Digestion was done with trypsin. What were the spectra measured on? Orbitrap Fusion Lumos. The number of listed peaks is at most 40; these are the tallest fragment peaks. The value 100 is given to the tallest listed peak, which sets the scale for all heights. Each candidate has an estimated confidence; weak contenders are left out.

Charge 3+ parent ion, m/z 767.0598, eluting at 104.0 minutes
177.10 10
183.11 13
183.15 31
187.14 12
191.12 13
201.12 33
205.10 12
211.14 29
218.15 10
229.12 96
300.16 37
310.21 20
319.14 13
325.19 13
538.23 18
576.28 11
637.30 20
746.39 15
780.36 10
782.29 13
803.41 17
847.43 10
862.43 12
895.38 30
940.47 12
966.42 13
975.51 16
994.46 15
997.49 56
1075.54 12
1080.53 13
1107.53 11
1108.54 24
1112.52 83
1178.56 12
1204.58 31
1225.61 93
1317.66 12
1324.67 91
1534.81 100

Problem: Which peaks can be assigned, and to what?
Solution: 1534.81 (y(14)) | 229.12 (b(2)) | 1225.61 (y(11)) | 1324.67 (y(12)) | 1112.52 (y(10)) | 997.49 (y(9)) | 300.16 (b(3)) | 201.12 (a(2)) | 183.15 (internal PI-CO) | 211.14 (internal PI) | 310.21 (internal PIV) | 803.41 (y(7)) | 319.14 (internal GFN) | 325.19 (internal NPI) | 205.10 (internal FG) | 940.47 (y(8)) | 218.15 (y(2)) | 177.10 (internal FG-CO)

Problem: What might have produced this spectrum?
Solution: LDAFGFNPIVIDGHDVEELAK
Estimated confidence: 0.99

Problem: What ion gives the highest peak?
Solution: The identity of the m/z 1534.81 peak is y(14): the last 14 residues (PIVIDGHDVEELAK), charge 1+.